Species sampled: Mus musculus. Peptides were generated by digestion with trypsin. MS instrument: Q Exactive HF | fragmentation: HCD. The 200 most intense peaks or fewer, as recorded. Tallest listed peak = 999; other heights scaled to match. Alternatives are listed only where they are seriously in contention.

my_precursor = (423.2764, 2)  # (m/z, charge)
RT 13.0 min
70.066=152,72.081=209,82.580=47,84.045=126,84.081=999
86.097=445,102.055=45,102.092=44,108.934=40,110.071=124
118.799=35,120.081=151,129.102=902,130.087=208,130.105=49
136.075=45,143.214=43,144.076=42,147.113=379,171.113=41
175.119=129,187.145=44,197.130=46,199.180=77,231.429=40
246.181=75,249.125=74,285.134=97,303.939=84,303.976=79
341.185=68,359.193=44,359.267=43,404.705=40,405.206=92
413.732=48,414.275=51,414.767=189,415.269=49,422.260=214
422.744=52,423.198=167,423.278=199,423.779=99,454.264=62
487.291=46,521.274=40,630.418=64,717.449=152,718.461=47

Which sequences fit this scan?
KSATVLVK (prob. 99%)

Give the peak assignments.
147.113 = y(1), 246.181 = y(2), 359.267 = y(3), 630.418 = y(6), 717.449 = y(7), 487.291 = b(5), 129.102 = y(1)-H2O, 130.087 = y(1)-NH3, 414.275 = precursor-H2O²⁺, 414.767 = precursor-NH3²⁺, 423.278 = precursor²⁺, 359.193 = int. SATV, 72.081 = imm. V, 84.081 = imm. K-NH3, 86.097 = imm. L/I, 130.105 = y(1)-H2O isotope, 415.269 = precursor-NH3²⁺ isotope, 423.779 = precursor²⁺ isotope

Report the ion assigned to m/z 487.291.
Peak at m/z 487.291, assigned b(5): the first 5 residues (KSATV), charge 1+.